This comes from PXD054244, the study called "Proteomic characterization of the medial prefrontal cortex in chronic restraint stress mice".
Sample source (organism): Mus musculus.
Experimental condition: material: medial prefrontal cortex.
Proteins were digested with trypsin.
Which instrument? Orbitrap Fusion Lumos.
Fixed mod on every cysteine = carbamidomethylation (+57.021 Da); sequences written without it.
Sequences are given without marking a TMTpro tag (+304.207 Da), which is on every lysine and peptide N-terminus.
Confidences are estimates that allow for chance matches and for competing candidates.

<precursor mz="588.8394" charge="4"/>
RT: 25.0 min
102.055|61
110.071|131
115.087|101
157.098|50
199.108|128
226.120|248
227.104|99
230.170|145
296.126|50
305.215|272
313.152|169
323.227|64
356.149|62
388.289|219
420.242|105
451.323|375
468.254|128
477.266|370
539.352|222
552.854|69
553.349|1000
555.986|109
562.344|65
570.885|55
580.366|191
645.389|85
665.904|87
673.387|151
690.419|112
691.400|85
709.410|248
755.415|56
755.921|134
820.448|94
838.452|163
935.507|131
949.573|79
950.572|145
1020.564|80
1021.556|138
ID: DGPVKPQSPEEEK (prob. 0.99)
PTMs: only the fixed ones | Chemical formula: C85[13C]21H173N19[15N]6O33 | Precursor mass error: +5.5 ppm | Bond coverage: 10 of 12 | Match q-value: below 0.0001 | Organism: Mus musculus | Order not fixed by the main ion series: P3-V4, P6-Q7
Assigned peaks: 451.323 y1, 580.366 y2, 709.410 y3, 838.452 y4, 935.507 y5, 468.254 y5^2, 420.242 b1, 477.266 b2, 673.387 b4, 553.349 b5^2, 665.904 b7^2, 691.400 y3-18, 820.448 y4-18, 645.389 a4, 199.108 int PE-28, 226.120 int PQ, 227.104 int PE, 313.152 int PQS, 356.149 int PEE, 102.055 immonium E, 305.215 tag ion